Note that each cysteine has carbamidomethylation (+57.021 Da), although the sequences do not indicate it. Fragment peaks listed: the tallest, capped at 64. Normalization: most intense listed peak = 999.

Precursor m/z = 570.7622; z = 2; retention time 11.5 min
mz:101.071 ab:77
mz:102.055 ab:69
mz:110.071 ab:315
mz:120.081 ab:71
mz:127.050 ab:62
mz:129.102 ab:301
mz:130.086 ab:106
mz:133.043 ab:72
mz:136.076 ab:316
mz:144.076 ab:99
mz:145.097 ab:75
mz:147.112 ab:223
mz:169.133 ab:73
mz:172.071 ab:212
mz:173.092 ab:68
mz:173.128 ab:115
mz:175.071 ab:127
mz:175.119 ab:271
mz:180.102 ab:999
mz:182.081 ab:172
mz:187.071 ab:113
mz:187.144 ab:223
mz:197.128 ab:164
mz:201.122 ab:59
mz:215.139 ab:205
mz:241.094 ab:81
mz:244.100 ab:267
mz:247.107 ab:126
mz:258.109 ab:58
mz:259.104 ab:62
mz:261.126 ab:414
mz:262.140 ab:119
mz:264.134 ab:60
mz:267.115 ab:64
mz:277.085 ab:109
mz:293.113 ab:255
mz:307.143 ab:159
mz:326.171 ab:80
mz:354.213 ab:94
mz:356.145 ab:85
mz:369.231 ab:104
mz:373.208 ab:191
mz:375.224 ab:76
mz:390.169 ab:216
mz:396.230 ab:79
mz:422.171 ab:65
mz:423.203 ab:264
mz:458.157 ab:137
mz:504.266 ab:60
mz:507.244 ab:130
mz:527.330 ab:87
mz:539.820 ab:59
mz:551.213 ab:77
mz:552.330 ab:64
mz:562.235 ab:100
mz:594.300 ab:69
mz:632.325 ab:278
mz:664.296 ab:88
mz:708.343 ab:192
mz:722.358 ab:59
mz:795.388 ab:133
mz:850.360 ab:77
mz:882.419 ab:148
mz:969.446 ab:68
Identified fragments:
mz,ion
147.112,y1
262.140,y2
375.224,y3
504.266,y4
632.325,y6
795.388,y7
882.419,y8
969.446,y9
172.071,b2
259.104,b3
129.102,y1-H2O
130.086,y1-NH3
241.094,b3-H2O
144.076,a2
258.109,GAE internal
102.055,immonium E
136.076,immonium Y
What it could be:
1. NGSSYGAEIDK - almost certain, 99%
Modified residues: none; Precursor mass error: +0.3 ppm; Matched intensity: 26%; Cleavages seen: 8 of 10; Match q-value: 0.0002; Measured neutral mass: 1139.510 Da; Order taken from the database: N1-G2, G6-A7

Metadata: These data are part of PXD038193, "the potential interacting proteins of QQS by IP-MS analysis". The sample was prepared from Arabidopsis thaliana. The sample: material: anthers; time: flower stage 12-15; genotype: wild type; extract: anti-FLAG immunoprecipitation. Digestion of the proteins employed trypsin. Spectra were acquired by HCD fragmentation; the instrument was LTQ.